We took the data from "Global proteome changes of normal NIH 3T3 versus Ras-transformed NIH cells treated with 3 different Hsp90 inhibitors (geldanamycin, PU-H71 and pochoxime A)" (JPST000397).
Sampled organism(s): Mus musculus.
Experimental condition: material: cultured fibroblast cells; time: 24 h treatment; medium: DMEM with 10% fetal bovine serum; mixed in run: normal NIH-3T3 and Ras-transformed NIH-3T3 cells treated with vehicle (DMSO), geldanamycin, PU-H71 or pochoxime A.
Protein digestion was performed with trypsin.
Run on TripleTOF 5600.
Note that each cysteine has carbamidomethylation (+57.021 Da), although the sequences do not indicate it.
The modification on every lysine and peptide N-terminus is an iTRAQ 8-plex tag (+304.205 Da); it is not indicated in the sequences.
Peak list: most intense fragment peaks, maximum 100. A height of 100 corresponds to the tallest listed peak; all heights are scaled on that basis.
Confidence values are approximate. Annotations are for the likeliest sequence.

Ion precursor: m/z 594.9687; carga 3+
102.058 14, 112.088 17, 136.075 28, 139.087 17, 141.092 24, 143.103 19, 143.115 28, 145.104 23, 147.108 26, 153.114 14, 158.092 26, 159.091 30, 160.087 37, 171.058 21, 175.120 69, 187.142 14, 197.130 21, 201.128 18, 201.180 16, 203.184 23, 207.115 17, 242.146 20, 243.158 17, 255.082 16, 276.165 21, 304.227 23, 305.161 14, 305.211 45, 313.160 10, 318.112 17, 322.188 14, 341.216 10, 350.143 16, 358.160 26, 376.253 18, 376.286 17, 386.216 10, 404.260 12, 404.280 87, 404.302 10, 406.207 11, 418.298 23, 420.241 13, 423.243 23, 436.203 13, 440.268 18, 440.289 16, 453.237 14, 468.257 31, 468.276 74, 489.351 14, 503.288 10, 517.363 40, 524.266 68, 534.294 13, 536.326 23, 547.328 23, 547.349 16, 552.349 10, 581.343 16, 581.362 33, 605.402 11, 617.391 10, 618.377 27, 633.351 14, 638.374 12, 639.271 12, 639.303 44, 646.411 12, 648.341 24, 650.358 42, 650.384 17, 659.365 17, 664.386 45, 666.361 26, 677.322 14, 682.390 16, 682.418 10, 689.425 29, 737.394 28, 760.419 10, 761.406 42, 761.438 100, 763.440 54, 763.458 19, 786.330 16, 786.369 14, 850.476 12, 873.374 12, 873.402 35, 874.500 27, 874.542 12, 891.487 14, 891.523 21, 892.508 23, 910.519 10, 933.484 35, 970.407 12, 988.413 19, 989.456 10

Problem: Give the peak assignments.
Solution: 112.088: immonium R-NH3; 136.075: immonium Y; 158.092: y1-NH3; 175.120: y1; 305.161: y2-NH3; 318.112: internal DAM; 322.188: y2; 436.203: y3-NH3; 440.289: a1; 468.276: b1; 524.266: y4; 581.362: b2; 639.303: y5; 682.418: b3; 786.369: y6; 873.402: y7; 892.508: b5-H2O; 910.519: b5; 970.407: y8-H2O; 988.413: y8

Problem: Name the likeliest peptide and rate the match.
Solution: YLTLDSFDAMFR [0.99]

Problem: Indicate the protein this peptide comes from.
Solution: Cytoplasmic FMR1-interacting protein 1 (Cyfip1, Q7TMB8), residues 815 to 826.